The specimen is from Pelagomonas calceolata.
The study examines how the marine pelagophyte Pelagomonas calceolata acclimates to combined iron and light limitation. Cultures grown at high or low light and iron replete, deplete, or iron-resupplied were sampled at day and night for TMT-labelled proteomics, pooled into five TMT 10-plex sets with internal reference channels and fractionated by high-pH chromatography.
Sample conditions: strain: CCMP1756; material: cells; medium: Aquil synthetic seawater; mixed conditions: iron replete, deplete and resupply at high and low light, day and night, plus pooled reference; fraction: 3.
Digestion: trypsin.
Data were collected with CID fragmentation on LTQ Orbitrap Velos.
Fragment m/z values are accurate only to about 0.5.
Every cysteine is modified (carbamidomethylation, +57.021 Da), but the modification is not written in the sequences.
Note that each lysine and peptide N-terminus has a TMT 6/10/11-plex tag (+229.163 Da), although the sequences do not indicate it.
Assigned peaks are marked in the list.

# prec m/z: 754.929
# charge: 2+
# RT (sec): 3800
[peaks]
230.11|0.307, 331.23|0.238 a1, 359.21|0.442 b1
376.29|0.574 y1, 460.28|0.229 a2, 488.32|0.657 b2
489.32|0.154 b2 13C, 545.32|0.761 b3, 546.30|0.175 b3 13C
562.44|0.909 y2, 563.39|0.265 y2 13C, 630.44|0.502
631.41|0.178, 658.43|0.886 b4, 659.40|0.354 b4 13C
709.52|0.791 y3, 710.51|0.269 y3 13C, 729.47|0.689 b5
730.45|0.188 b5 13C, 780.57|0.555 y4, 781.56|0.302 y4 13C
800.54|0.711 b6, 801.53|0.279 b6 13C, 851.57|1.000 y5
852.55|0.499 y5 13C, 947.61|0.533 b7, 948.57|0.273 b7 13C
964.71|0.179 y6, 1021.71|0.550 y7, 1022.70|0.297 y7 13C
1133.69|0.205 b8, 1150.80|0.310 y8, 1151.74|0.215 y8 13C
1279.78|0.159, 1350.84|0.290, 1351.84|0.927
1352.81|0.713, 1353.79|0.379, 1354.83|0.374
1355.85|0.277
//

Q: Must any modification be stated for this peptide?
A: No.

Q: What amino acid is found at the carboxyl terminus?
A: The residue is lysine (K).

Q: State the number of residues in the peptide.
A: 9 residues in total.

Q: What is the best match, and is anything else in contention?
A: EEGIAAFWK (confident, 99%)

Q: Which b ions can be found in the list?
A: b1, b2, b3, b4, b5, b6, b7 and b8.

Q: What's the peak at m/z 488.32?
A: The ion observed at m/z 488.32 is b2. It represents the first 2 residues (EE), charge 1+.

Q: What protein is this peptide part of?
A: Mitochondrial carrier protein (PCAL00307_LOCUS3813, A0A7S4E449), residues 84 to 92; it is shared, with other genes numbering 6.